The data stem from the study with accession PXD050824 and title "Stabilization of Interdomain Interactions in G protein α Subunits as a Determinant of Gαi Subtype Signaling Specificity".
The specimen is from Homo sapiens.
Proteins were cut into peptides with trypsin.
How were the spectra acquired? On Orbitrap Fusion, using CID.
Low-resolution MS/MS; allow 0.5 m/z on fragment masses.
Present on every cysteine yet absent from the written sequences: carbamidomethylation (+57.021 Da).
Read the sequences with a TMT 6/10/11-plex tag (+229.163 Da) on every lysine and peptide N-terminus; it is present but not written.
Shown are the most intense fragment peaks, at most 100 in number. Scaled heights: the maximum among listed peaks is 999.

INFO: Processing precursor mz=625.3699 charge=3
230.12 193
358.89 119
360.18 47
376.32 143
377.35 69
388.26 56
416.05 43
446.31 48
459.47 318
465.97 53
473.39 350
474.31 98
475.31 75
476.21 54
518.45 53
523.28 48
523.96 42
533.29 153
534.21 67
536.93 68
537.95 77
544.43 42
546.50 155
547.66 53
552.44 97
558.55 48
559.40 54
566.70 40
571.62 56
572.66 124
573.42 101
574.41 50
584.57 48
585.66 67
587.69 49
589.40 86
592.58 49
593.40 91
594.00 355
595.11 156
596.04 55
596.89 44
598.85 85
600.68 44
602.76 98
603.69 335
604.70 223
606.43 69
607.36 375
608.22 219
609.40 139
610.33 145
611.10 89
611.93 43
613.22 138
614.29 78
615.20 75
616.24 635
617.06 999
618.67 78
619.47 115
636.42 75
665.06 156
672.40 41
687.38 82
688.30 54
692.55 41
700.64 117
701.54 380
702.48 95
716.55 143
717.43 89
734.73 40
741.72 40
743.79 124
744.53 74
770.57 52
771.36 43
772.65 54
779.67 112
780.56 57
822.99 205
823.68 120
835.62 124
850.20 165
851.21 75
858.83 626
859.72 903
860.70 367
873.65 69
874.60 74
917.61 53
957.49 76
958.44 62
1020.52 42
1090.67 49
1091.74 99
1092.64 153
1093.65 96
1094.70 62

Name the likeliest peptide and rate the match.
SASAGPAGESKPK
Confidence: 0.99
Also possible: none in contention

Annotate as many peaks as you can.
mz,ion
701.54,b11++
473.39,y2
459.47,y4++
665.06,y9++
546.50,b4
376.32,y1
700.64,y10++ or b6
779.67,y12++
474.31,y2 13C
552.44,y6++
957.49,b9
388.26,b2
917.61,y4
547.66,b4 13C

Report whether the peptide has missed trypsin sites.
No.